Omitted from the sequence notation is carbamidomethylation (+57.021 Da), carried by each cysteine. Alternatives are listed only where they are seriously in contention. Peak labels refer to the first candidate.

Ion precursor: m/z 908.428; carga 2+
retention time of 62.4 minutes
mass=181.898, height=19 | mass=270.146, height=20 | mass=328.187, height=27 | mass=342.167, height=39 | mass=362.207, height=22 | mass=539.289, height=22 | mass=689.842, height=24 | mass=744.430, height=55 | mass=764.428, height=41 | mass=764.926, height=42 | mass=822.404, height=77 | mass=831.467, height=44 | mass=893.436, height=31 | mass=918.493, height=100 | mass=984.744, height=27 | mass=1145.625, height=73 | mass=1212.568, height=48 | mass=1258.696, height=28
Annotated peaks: y8 = 822.404, y9 = 893.436, y12 = 1212.568, b3 = 328.187, internal-TAP = 270.146
Best candidate: LVDFEAM[+15.9949]TAPGSEAFSK
How sure: probable
Theoretical neutral mass: 1814.8397 Da
Bond coverage: 4 of 16
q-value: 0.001
Taxon: Homo sapiens
Precursor neutral mass: 1814.841 Da
Residues the ladder does not order: L1-D3, F4-E5, A6-T8, P10-K17

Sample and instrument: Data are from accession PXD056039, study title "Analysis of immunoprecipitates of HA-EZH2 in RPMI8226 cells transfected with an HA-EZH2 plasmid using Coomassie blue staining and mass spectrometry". The sample analysed here came from Homo sapiens. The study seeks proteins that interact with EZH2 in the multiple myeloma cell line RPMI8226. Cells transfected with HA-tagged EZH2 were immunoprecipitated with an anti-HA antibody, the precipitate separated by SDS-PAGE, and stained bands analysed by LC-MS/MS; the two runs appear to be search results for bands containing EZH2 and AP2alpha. Experimental condition: strain: RPMI8226; material: myeloma cell line immunoprecipitate; genotype: transfected with HA-EZH2 plasmid; treatment: anti-HA immunoprecipitation (bait HA-EZH2); extract: anti-HA immunoprecipitate, SDS-PAGE gel band, trypsin digest. Proteins were proteolysed with trypsin. MS instrument: LTQ Orbitrap | fragmentation: HCD.